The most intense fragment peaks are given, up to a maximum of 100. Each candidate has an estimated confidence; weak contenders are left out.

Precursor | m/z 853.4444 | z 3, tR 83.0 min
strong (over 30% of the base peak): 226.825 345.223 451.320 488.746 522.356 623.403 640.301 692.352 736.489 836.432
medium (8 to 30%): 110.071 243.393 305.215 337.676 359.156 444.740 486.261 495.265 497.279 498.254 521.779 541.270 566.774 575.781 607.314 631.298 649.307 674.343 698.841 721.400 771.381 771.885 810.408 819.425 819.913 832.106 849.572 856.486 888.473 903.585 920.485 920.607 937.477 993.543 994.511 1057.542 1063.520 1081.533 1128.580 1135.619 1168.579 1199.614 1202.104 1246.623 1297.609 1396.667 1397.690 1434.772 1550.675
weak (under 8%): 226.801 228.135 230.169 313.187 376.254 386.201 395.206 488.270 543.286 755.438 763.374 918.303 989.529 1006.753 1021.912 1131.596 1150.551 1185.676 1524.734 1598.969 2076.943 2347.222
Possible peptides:
#1 [+304.2071]-ADNSPVTAADIAAHTVIM[+15.9949]DGLR, 99%
Chemical formula: C102[13C]7H181N29[15N]2O37S | Calculated monoisotopic mass: 2557.3131 Da | Error: -0.7 ppm | Explained intensity: 27% | Bond coverage: 11 of 21 | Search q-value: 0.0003 | Neutral mass: 2557.311 Da | Stretches of unproven order: D2-S4, P5-V6, T15-D19, G20-R22
Ions assigned: 110.071 = Imm-H, 305.215 = tag ion, 345.223 = y3, 359.156 = int. TAAD, 376.254 = b1, 543.286 = y5-CH4SO, 674.343 = b4-H2O, 692.352 = b4, 755.438 = y7-CH4SO, 819.913 = b14++, 832.106 = precursor-CH4SO+++, 856.486 = y8-CH4SO, 888.473 = b6, 920.485 = y8, 989.529 = b7, 993.543 = y9-CH4SO, 1057.542 = y9, 1128.580 = y10, 1131.596 = b9, 1135.619 = y11-CH4SO, 1199.614 = y11, 1246.623 = b10, 1434.772 = y14-CH4SO
Probably mixed in: [+304.2071]-TSDLDTGSSEVQIALLTAK[+304.2071], 3+, precursor 853.14. Ions: 451.320 = y1, 522.356 = y2, 623.403 = y3, 721.400 = b4, 736.489 = y4, 836.432 = b5, 849.572 = y5, 920.607 = y6, 937.477 = b6, 1081.533 = b8, 1297.609 = b10, 1396.667 = b11, 1524.734 = b12

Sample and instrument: The digesting enzyme was trypsin. Instrument | Orbitrap Fusion Lumos.